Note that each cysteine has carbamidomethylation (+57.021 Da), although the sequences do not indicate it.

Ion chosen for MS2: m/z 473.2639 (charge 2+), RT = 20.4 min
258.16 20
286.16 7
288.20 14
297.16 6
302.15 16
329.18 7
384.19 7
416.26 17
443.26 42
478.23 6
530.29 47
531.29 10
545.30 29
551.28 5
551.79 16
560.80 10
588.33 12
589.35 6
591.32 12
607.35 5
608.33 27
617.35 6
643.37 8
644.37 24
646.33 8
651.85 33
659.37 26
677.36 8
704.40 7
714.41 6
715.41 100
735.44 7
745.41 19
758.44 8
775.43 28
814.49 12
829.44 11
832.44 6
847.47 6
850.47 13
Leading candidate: MVAVEGLAR 99%
PTMs: none
Molecular formula: C40H72N12O12S
Calculated monoisotopic mass: 944.5113 Da
Mass error: +2.0 ppm
Bond coverage: 5 of 8
Stretches of unproven order: G6-R9
Matched peaks: y7 = 715.41; y5 = 545.30; y6 = 644.37; y4 = 416.26; b3 = 302.15; y8 = 814.49
Probable second peptide in the scan: LALKYDAISPQAK, charge 3, m/z 473.27; its peaks: y4 = 443.26; y5 = 530.29; y6 = 643.37; b6 = 704.40; y7 = 714.41; b7 = 775.43; y8 = 829.44

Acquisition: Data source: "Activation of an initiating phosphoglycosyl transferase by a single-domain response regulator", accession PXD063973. Species: Myxococcus xanthus DK 1622. Cleavage enzyme: trypsin. Measured on Orbitrap Exploris 480 (HCD).